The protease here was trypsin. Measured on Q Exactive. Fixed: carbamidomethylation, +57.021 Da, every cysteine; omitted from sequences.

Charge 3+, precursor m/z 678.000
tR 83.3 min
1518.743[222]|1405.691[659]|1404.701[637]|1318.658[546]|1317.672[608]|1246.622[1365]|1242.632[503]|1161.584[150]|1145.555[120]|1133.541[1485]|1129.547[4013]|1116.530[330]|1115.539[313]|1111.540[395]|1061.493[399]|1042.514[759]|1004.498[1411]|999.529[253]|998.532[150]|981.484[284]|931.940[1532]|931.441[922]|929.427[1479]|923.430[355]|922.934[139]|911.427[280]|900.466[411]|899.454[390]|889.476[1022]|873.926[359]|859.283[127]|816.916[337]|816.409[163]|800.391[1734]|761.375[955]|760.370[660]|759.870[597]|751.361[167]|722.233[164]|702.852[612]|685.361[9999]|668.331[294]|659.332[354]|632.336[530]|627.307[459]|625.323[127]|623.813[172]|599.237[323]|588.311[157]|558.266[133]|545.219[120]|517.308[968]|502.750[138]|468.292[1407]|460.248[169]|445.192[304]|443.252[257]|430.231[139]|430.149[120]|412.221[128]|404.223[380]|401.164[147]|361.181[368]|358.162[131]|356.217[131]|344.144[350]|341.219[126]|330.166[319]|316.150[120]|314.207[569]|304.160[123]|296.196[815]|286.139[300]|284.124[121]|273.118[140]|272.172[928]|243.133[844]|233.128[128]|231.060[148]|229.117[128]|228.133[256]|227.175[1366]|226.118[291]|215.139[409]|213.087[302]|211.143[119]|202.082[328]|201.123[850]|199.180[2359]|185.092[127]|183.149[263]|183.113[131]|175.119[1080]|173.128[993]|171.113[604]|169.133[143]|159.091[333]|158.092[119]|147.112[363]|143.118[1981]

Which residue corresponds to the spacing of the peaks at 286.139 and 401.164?
The separation is 115.025, consistent with aspartate (D) at residue mass 115.027.

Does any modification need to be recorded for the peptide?
Nope.

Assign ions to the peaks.
175.119: y1 +R
404.223: y3 +TQ
517.308: y4 +L
632.336: y5 +D
761.375: y6 +E
889.476: y7 +K
1004.498: y8 +D
502.750: y8^2
1133.541: y9 +E
1246.622: y10 +L
623.813: y10^2
1317.672: y11 +A
659.332: y11^2
1404.701: y12 +S
702.852: y12^2
1518.743: y13 +N
759.870: y13^2
816.409: y14^2 +L
873.926: y15^2 +D
931.441: y16^2 +D
171.113: b2 +AV
286.139: b3 +D
401.164: b4 +D
899.454: b9
929.427: b17^2
158.092: y1-NH3
1115.539: y9-H2O
1116.530: y9-NH3
558.266: y9-H2O^2
751.361: y13-NH3^2
922.934: y16-NH3^2
627.307: b12-H2O^2
143.118: a2
273.118: internal NSA
330.166: internal DLT
344.144: internal DDL
358.162: internal LED
760.370: y13^2 13C
931.940: y16^2 13C

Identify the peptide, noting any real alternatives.
AVDDLNSALEDKEDLTQR
How sure: 99%
Not ruled out: none close
Further peaks fit a co-eluting peptide: ILSLEDPGAVGER/2 at m/z 678.36, with b2 227.175, y2 304.160, b3 314.207, y3 361.181, y4 460.248, y6 588.311, y7 685.361, y8 800.391, y10 1042.514, y11 1129.547, y12 1242.632